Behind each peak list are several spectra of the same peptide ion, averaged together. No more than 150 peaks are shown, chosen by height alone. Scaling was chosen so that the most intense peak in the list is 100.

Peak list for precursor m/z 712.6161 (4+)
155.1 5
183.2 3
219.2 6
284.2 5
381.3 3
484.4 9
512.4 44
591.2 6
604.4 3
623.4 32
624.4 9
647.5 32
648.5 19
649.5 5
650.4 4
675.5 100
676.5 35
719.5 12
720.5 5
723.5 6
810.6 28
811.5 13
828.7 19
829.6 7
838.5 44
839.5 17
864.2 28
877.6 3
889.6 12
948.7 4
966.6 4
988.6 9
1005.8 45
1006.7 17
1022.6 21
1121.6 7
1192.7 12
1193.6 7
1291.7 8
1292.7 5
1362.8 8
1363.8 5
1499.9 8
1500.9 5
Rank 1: RNVAAYYPATQIHAVAVGNEVFEEAK
Probability correct: 90%
PTMs: none
Order taken from the database: R1-A5, P8-I12, G18-V21, F22-E24, A25-K26
Interpreted peaks:
m/z 623.4: y5
m/z 1022.6: y9
m/z 1121.6: y10
m/z 1192.7: y11
m/z 1291.7: y12
m/z 1362.8: y13
m/z 1499.9: y14
m/z 1005.8: y19²⁺
m/z 512.4: b5
m/z 675.5: b6
m/z 838.5: b7
m/z 828.7: b15²⁺
m/z 864.2: b16²⁺
m/z 877.6: b24³⁺
m/z 988.6: b9-H2O
m/z 484.4: a5
m/z 647.5: a6
m/z 810.6: a7
m/z 719.5: y20-H2O³⁺ or y20-NH3³⁺
m/z 624.4: y5+i
m/z 676.5: b6+i
m/z 839.5: b7+i
m/z 1193.6: y11+i
m/z 1292.7: y12+i
m/z 1363.8: y13+i
m/z 1500.9: y14+i

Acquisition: The specimen is from Zea mays. Peptides were fragmented with HCD. The fragment scans are low resolution (about ±0.5 m/z).